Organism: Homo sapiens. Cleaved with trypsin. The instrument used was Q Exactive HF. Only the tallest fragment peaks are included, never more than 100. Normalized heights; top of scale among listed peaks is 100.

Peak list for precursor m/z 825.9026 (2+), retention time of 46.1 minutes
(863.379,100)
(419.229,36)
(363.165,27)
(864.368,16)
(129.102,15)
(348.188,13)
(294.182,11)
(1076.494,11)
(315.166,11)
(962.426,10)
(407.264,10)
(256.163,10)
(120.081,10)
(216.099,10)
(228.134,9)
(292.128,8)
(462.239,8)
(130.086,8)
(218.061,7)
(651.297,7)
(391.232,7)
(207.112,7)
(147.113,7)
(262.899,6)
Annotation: y8 at 863.379; b4 at 363.165; y1-H2O at 129.102; y3 at 348.188; y10 at 1076.494; internal SGAV at 315.166; y9 at 962.426; immonium F at 120.081; internal SGA at 216.099; internal LN at 228.134; b3 at 292.128; b5 at 462.239; y1-NH3 at 130.086; y6 at 651.297; a2 at 207.112; y1 at 147.113
Possible sequences:
1. FSGAVLNVPDTSDNSK, probability 0.99
Intensity explained: 72%
Bonds covered: 9 of 15
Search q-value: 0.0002
Protein match: Serine/threonine-protein kinase MRCK beta (CDC42BPB, Q9Y5S2)
Protein's organism: Homo sapiens
Order not fixed by the main ion series: F1-G3, P9-D10, T11-D13, N14-S15